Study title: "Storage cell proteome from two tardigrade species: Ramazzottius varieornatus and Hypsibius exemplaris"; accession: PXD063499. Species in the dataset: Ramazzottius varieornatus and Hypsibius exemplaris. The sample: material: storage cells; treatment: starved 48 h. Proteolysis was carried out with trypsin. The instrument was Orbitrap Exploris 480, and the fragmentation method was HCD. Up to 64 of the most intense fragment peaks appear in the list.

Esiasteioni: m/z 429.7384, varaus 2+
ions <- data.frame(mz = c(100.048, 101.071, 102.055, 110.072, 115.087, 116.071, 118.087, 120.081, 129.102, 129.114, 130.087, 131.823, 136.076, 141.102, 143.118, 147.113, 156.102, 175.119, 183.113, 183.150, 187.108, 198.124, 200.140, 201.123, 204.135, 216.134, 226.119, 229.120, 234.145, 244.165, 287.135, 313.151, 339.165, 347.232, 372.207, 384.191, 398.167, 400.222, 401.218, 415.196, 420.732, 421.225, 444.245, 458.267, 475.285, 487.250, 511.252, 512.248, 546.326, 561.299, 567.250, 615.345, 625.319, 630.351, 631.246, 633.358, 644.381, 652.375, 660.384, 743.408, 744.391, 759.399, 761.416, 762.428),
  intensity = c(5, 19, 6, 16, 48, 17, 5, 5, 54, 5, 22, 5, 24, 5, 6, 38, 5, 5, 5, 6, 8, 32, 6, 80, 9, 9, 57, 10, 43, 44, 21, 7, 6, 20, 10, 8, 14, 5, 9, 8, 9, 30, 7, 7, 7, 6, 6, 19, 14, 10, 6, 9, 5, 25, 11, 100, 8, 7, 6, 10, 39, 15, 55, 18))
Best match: PQSAQLSK, very high
PTMs: none
Monoisotopic mass: 857.4607 Da
Share of listed intensity explained: 64%
Bond coverage: 7 of 7
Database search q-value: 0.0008
Protein match: Vitellogenin domain-containing protein (RvY_01091-1, A0A1D1UL60)
Protein's organism: Ramazzottius varieornatus
Order taken from the database: none
What each peak is: 101.071 is imm(Q), 129.102 is y1-18, 130.087 is y1-17, 147.113 is y1, 183.113 is int LS-18, 198.124 is a2, 201.123 is int LS, 216.134 is y2-18, 226.119 is b2, 234.145 is y2, 287.135 is int QSA, 313.151 is b3, 347.232 is y3, 372.207 is y7-18^2, 384.191 is b4, 400.222 is int SAQL, 415.196 is int QSAQ, 420.732 is precursor-18^2, 421.225 is precursor-17^2, 475.285 is y4, 512.248 is b5, 546.326 is y5, 615.345 is y6-18, 633.358 is y6, 743.408 is y7-18, 744.391 is y7-17, 761.416 is y7